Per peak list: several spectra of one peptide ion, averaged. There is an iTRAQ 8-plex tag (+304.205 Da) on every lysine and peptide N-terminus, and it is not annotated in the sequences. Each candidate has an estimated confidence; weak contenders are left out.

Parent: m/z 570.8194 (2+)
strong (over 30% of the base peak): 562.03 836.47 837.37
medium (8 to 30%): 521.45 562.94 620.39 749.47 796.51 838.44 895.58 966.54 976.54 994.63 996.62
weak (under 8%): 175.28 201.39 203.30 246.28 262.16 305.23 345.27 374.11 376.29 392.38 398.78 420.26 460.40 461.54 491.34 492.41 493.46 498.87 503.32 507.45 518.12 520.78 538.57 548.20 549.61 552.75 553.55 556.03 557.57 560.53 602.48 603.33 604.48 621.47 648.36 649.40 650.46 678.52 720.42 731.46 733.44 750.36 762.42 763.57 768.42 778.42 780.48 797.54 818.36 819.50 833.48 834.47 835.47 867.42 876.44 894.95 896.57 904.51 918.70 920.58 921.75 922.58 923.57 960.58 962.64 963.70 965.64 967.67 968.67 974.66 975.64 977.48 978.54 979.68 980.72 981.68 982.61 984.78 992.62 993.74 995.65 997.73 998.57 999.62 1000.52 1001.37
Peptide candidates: {"SEQFVAR": "99%"}
Modified residues: only the fixed ones | Theoretical neutral mass: 1139.6242 Da | Share of listed intensity explained: 33% | Bonds covered: 6 of 6 | Residues whose order the peaks leave open: none
Explained peaks: precursor-H2O++ = 562.03, y5 = 620.39, b5 = 895.58, y6 = 749.47, b4 = 796.51, b6 = 966.54, b2 = 521.45, b3 = 649.40, y6 isotope = 750.36, b5 isotope = 896.57, y4 = 492.41, b6 isotope = 967.67, b4 isotope = 797.54, b1 = 392.38, y1 = 175.28, y3 = 345.27, b4-H2O = 778.42, y2 = 246.28, b2-H2O = 503.32, b3 isotope = 650.46, y4 isotope = 493.46

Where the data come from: The sample analysed here came from Arabidopsis thaliana. Fragmentation used: CID. MS2 resolution: low (0.5 m/z tolerance).